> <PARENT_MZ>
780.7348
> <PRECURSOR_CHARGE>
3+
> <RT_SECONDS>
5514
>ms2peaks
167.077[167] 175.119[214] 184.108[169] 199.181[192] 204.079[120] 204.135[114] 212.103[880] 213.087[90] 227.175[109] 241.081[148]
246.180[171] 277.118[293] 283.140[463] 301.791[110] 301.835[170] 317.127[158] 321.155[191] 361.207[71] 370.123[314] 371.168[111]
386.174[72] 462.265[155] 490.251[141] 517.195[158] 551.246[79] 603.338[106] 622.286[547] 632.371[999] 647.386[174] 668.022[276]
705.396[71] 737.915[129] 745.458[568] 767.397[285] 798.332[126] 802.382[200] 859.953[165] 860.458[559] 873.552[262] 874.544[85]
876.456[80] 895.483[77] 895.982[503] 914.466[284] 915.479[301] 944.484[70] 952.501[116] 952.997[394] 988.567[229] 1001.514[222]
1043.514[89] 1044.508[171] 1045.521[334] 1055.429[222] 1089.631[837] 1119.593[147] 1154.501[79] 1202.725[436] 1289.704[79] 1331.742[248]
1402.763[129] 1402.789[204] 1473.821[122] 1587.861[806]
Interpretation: (pyro)-QDLPNAMNAAEITDKLGLSSLR, secure, 99%
Elemental formula: C99H166N28O35S
Matched intensity: 43%
Protein: ADP-ribosylation factor (SMACR_01609, A0A8S9A3R3)
Protein positions: 131-152
Protein's organism: Sordaria macrospora
Observed mass: 2339.183 Da
Order not fixed by the main ion series: Q1-P4, G17-L18, S19-L21
Interpreted peaks: 175.119: y1, 462.265: y4, 632.371: y6, 745.458: y7, 873.552: y8, 988.567: y9, 1089.631: y10, 1202.725: y11, 1331.742: y12, 1402.789: y13, 1473.821: y14, 1587.861: y15, 859.953: y16^2+, 895.483: y17^2+, 952.501: y18^2+, 551.246: b5, 622.286: b6, 283.140: internal-PNA, 317.127: internal-NAM

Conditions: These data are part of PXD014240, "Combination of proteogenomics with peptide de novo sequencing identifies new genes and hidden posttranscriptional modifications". Derived from Sordaria macrospora. Recorded for this sample: strain: R19027 (wild type); genotype: wild type; genome: PRJNA391581; material: mycelium; time: 7 days; medium: BMM liquid medium; method: trypsin digestion, pH 8. Proteins were subjected to digestion with trypsin.